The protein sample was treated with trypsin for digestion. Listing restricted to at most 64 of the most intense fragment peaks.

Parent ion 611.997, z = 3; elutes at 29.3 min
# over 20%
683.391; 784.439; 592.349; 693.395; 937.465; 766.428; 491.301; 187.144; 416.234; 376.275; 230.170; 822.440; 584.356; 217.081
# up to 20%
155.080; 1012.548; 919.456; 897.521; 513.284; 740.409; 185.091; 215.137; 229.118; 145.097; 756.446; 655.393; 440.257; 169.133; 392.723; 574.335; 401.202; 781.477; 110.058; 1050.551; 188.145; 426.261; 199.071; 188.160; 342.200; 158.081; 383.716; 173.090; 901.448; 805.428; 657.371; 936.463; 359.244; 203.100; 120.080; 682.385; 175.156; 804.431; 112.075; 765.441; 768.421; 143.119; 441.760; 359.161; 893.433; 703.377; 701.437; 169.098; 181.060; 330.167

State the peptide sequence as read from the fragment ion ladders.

The precursor is at m/z 611.997, its charge is 3+, and its neutral mass is 1832.969 Da.

y series (read from the C-terminus; start 19.018, water plus a proton):
y1 376.275: +357.257 = K(+229.16)
y2 491.301: +115.026 = D
y3 592.349: +101.048 = T
y4 693.395: +101.046 = T
y5 822.440: +129.045 = E
y6 937.465: +115.025 = D
y7 1050.551: +113.086 = L/I
Mass difference, last y ion to MH+: 783.43 = a gap, left open

Stepping through the b ions from the N-terminus, beginning from a proton (1.007):
b? 416.234: +415.227 = perhaps W, or A + D, or E + G, after taking off the terminal +229.16 (order unknown)
b? 513.284: +97.050 = P
b? 683.391: +170.107 = perhaps A + V, or G + L/I (order unknown)
b? 784.439: +101.048 = T
b? 897.521: +113.082 = L/I
b? 1012.548: +115.027 = D

That gives (415.227 Da)P(170.107 Da)TLDETTDK(tmt); these steps do not settle the rest. I and L are not distinguished.

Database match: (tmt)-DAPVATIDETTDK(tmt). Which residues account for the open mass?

415.227: (tmt)-DA, 415.227 by calculation
170.107: VA, 170.106 by calculation
Its calculated mass is 1832.977 Da, and the precursor gives 1832.969.

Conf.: very high
Identified fragments: b5 at 683.391; b6 at 784.439; y3 at 592.349; y4 at 693.395; y6 at 937.465; b6-H2O at 766.428; y2 at 491.301; internal TI-CO at 187.144; b2 at 416.234; y1 at 376.275; intact tag at 230.170; y5 at 822.440; internal TD at 217.081; internal AT-H2O at 155.080; b8 at 1012.548; y6-H2O at 919.456; b7 at 897.521; b3 at 513.284; internal TT-H2O at 185.091; internal TI at 215.137; internal ID at 229.118; internal AT-CO at 145.097; a6 at 756.446; a5 at 655.393; y3-H2O at 574.335; internal ATID at 401.202; y7 at 1050.551; internal TI-CO iso1 at 188.145; internal TD-H2O at 199.071; internal AT at 173.090; y1-NH3 at 359.244; internal TT at 203.100; y5-H2O at 804.431; internal AP at 169.098; internal TID at 330.167